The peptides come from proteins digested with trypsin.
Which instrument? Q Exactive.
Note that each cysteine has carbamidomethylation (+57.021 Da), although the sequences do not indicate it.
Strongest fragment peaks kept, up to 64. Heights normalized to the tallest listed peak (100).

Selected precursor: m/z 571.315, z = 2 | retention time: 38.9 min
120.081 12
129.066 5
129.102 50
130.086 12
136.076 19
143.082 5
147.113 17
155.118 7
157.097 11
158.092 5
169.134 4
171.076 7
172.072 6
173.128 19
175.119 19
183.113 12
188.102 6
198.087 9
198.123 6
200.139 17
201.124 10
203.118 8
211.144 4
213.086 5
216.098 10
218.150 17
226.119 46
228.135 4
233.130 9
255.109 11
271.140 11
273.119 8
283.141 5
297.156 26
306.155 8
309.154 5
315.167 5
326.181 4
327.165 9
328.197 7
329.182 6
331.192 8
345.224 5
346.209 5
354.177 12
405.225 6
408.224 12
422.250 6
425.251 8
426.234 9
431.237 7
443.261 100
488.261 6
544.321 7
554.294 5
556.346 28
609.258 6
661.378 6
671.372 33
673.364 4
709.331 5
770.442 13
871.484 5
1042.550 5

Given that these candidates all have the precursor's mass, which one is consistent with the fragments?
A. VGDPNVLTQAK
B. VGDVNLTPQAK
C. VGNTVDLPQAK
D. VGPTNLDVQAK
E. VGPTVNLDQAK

Candidate C. Matched ions (b and y): 5 for A, 6 for B, 11 for C, 5 for D and 5 for E.

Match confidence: very strong, 99%
Peak identities:
129.102 → a2
130.086 → y1-NH3
147.113 → y1
157.097 → b2
172.072 → int(GN)
188.102 → int(NT-CO)
198.087 → int(NT-H2O)
198.123 → int(PQ-CO)
200.139 → y2-H2O
201.124 → y2-NH3
211.144 → int(LP)
216.098 → int(NT)
218.150 → y2
226.119 → int(PQ)
255.109 → int(GNT-H2O)
271.140 → b3
273.119 → int(GNT)
297.156 → int(PQA)
315.167 → int(NTV)
328.197 → y3-H2O
329.182 → y3-NH3
346.209 → y3
354.177 → b4-H2O
425.251 → y4-H2O
426.234 → y4-NH3
443.261 → y4
556.346 → y5
671.372 → y6
770.442 → y7
871.484 → y8
1042.550 → y10